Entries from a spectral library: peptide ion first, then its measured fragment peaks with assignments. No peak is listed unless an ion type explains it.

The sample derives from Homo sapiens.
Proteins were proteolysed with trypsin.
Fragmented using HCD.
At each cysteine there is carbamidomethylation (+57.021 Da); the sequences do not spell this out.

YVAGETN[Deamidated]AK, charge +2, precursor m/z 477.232
72.082[183] (imm V)
74.061[56] (imm T)
84.045[36] (imm E-H2O)
84.082[78] (imm K-NH3)
102.056[67] (imm E)
129.066[17] (internal AG)
129.102[186] (y(1)-H2O+)
130.086[65] (y(1)-NH3+)
136.076[1000] (imm Y)
147.113[180] (y(1)+)
218.150[193] (y(2)+)
235.144[619] (a(2)+)
263.139[128] (b(2)+)
333.176[23] (y(3)+)
434.224[43] (y(4)+)
620.291[76] (y(6)+)
691.325[331] (y(7)+)
790.393[98] (y(8)+)
ID confidence: 0.99